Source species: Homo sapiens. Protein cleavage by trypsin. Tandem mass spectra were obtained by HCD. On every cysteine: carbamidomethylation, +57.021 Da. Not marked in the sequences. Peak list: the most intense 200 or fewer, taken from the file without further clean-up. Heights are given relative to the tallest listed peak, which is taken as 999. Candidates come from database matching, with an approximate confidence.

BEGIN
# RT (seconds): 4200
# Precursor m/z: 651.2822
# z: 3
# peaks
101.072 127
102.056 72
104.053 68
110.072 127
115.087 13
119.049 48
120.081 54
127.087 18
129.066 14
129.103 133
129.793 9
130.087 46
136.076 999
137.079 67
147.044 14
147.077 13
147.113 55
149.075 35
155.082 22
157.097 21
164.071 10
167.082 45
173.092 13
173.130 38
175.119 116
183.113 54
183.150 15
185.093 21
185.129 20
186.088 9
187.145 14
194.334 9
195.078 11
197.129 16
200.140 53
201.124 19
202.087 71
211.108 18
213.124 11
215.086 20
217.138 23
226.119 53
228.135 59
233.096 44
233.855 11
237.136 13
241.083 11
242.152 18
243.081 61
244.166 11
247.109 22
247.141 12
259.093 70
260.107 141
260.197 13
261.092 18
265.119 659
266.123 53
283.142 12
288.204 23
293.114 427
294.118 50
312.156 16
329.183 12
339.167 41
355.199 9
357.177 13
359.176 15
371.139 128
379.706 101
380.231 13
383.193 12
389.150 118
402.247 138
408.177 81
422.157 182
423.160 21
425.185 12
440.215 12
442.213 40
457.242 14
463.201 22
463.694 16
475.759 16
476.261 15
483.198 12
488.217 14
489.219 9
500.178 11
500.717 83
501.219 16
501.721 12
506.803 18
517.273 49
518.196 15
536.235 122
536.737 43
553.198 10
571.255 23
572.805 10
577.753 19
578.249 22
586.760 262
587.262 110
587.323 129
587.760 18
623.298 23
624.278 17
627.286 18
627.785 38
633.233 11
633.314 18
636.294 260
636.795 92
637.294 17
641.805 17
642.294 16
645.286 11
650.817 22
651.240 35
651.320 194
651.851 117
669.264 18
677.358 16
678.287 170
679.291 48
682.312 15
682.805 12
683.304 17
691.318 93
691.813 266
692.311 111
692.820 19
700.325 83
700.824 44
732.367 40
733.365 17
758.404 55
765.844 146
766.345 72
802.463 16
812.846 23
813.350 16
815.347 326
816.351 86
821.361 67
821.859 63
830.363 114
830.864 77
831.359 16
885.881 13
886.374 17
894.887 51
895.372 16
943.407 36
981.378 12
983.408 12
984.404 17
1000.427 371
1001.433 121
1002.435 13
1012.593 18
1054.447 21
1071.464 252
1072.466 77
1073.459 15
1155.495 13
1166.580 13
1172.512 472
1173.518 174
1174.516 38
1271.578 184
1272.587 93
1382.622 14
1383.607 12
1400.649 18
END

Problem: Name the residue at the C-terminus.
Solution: Residue: arginine (R).

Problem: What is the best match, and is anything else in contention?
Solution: YEEMQVTAGQHCDN[+0.9840]LR
Probability correct: 95%

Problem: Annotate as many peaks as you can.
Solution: 101.072 -> Q immonium, 102.056 -> E immonium, 104.053 -> M immonium, 110.072 -> H immonium, 129.066 -> internal AG, 136.076 -> Y immonium, 137.079 -> Y immonium isotope, 155.082 -> internal TA-H2O, 173.092 -> internal TA, 173.130 -> internal VT-CO, 175.119 -> y1, 183.113 -> internal VT-H2O, 186.088 -> internal GQ, 200.140 -> internal QV-CO, 201.124 -> internal VT, 228.135 -> internal QV, 233.096 -> internal EM-CO, 241.083 -> internal EE-H2O, 243.081 -> internal EM-H2O, 259.093 -> internal EE, 260.107 -> internal MQ, 261.092 -> internal EM, 265.119 -> a2, 266.123 -> internal QH, 288.204 -> y2, 293.114 -> b2, 294.118 -> b2 isotope, 329.183 -> internal QVT, 359.176 -> internal MQV, 371.139 -> internal EMQ-H2O, 389.150 -> internal EMQ, 408.177 -> y6++, 422.157 -> b3, 423.160 -> b3 isotope, 463.201 -> y7-H2O++, 463.694 -> y7-NH3++, 488.217 -> internal EMQV, 489.219 -> internal EMQV isotope, 500.717 -> y8++, 501.219 -> y8++ isotope, 501.721 -> y8++ 2nd isotope, 518.196 -> internal EEMQ, 536.235 -> y9++, 536.737 -> y9++ isotope, 553.198 -> b4, 577.753 -> y10-H2O++, 578.249 -> y10-NH3++, 586.760 -> y10++, 587.262 -> y10++ isotope, 587.760 -> y10++ 2nd isotope, 627.286 -> y11-H2O++, 627.785 -> y11-NH3++, 636.294 -> y11++, 636.795 -> y11++ isotope, 637.294 -> y11++ 2nd isotope, 678.287 -> y5, 679.291 -> y5 isotope, 691.318 -> y12-H2O++, 691.813 -> y12-NH3++, 692.311 -> y12-NH3++ isotope, 700.325 -> y12++, 700.824 -> y12++ isotope, 765.844 -> y13++, 766.345 -> y13++ isotope, 815.347 -> y6, 816.351 -> y6 isotope, 821.361 -> y14-H2O++, 821.859 -> y14-H2O++ isotope, 830.363 -> y14++, 830.864 -> y14++ isotope, 831.359 -> y14++ 2nd isotope, 885.881 -> y15-H2O++, 886.374 -> y15-NH3++, 894.887 -> y15++, 943.407 -> y7, 983.408 -> y8-NH3, 1000.427 -> y8, 1001.433 -> y8 isotope, 1002.435 -> y8 2nd isotope, 1054.447 -> y9-NH3, 1071.464 -> y9, 1072.466 -> y9 isotope, 1155.495 -> y10-NH3, 1172.512 -> y10, 1173.518 -> y10 isotope, 1174.516 -> y10 2nd isotope, 1271.578 -> y11, 1272.587 -> y11 isotope, 1382.622 -> y12-NH3

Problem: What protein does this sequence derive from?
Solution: Keratin, type II cuticular Hb4 (KRT84, Q9NSB2), residues 360 to 375.